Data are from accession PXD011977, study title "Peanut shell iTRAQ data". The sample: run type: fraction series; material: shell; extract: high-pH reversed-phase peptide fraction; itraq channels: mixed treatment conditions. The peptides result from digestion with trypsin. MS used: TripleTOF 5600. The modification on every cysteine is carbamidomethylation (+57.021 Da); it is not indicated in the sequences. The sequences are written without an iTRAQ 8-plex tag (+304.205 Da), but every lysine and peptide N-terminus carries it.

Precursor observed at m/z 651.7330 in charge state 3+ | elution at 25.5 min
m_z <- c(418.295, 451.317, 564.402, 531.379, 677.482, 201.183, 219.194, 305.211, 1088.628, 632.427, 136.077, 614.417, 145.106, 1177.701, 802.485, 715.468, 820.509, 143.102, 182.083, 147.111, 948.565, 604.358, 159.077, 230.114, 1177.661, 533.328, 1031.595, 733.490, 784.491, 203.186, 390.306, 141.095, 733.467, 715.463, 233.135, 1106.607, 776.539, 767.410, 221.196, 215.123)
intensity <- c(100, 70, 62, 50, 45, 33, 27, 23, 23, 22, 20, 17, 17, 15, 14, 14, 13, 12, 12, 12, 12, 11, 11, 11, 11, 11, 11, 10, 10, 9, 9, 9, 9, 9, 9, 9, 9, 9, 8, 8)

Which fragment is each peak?
int. TG 159.077
int. QT 230.114
cleaved tag 305.211
a1 390.306
b1 418.295
y1 451.317
b2 531.379
y2 564.402
b3-H2O 614.417
b3 632.427
y3 677.482
b4-H2O 715.463
b4 733.467
b5-H2O 802.485
b5 820.509
b6 948.565
b7-H2O 1031.595
b8-H2O 1088.628
b9 1177.661

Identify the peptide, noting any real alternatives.
ILTTSQTGAVIIK, 0.99

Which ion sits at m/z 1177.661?
m/z 1177.661 is identified as b9, representing the first 9 residues (ILTTSQTGA), charge 1+.